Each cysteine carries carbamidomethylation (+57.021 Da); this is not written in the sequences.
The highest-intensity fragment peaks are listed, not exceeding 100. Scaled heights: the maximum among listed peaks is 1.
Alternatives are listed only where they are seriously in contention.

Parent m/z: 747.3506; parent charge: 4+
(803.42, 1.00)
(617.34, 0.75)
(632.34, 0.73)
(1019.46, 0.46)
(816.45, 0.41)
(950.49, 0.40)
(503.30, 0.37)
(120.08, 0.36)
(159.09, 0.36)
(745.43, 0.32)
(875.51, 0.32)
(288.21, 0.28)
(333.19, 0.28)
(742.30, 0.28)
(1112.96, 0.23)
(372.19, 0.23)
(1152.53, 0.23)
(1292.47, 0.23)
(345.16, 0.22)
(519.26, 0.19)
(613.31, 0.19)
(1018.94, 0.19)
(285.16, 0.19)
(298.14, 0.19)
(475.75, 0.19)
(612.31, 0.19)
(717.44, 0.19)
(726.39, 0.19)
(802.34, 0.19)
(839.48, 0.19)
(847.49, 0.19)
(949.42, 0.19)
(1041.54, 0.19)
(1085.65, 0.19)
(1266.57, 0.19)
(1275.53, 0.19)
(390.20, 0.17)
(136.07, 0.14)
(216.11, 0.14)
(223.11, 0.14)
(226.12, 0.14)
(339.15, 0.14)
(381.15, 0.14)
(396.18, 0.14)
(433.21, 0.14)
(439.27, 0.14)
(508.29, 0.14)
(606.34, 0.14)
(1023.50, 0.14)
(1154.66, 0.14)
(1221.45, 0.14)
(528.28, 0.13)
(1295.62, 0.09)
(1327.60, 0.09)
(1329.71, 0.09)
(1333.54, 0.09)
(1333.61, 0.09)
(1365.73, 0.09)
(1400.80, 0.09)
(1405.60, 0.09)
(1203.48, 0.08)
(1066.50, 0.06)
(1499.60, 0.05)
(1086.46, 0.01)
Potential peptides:
1) NKEFLIACIEDHSYNSDFWNGLWK - 99%
Modified residues: only the fixed ones
Calculated mass: 2985.3756 Da
Precursor mass error: -0.8 ppm
Matched intensity: 55%
Cleavages seen: 13 of 23
Protein: F-actin-capping protein subunit alpha (CAPZA3, A0A8D0M9B4)
Location: 147-170
Species: Sus scrofa
Measured neutral mass: 2985.373 Da
Peak assignments: 333.19: y2+; 503.30: y4+; 617.34: y5+; 803.42: y6+; 950.49: y7+; 475.75: y7++; 1152.53: y9+; 1266.57: y10+; 949.42: y15++; 372.19: b3+; 519.26: b4+; 632.34: b5+; 745.43: b6+; 816.45: b7+; 1018.94: b17++; 1327.60: b22++; 1112.96: y18-NH3++; 226.12: b2-NH3+; 285.16: internal NGL; 345.16: internal IAC; 390.20: internal EFL; 120.08: immonium F; 136.07: immonium Y; 159.09: immonium W

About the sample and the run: Organism: Sus scrofa domesticus. enzyme=trypsin. What were the spectra measured on? TripleTOF 5600.